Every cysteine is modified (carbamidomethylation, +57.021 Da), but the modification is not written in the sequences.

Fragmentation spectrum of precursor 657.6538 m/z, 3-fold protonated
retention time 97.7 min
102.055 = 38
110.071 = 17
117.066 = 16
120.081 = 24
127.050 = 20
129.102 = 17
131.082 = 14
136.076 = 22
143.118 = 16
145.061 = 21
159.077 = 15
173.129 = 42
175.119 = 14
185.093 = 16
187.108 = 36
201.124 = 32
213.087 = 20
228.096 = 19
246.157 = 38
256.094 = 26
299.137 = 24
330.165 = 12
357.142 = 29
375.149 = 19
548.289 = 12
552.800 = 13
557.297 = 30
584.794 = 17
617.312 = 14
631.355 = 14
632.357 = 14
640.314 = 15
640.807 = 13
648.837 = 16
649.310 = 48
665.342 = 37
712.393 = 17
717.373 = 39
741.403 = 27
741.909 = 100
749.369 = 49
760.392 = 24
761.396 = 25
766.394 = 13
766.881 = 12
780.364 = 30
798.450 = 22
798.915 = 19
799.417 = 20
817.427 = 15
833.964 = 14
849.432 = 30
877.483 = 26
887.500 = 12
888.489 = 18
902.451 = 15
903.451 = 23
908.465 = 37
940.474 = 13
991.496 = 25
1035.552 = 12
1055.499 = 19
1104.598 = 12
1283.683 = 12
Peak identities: y13 2+ at 749.369 | y11 2+ at 649.310 | y13-CH4SO 2+ at 717.373 | E immonium at 102.055 | y8 at 908.465 | y6 at 665.342 | y15 2+ at 849.432 | y7 at 780.364 | b4-H2O at 357.142 | b3-H2O at 256.094 | y9-CH4SO at 991.496 | F immonium at 120.081 | b2 at 145.061 | y14 2+ isotope at 799.417 | b2-H2O at 127.050 | y9 at 1055.499 | y14 2+ at 798.915 | b4 at 375.149 | y10 2+ at 584.794 | a2 at 117.066 | y15-CH4SO 2+ at 817.427 | y11-H2O 2+ at 640.314 | y1 at 175.119 | y11-CH4SO 2+ at 617.312 | y11-NH3 2+ at 640.807 | internal ETV at 330.165
Candidates:
1. GSETVSIEIM(+15.99)KDANTFGR, 99%
Theoretical neutral mass: 1969.9415 Da
Precursor error: -1.0 ppm
Explained intensity: 44%
Cleavages seen: 11 of 17
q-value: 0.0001
Protein match: Mitochondrial RNA-splicing protein MRS4 (MRS4, P23500)
Position in protein: 241-258
Order taken from the database: G1-S2, S6-I7, A13-G17

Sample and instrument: The sample is from Saccharomyces cerevisiae. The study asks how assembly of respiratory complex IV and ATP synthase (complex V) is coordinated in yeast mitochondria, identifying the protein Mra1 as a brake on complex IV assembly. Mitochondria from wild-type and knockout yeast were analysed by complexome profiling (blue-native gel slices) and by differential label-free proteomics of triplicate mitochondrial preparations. Proteins were digested with trypsin. Instrument | Orbitrap Exploris 480.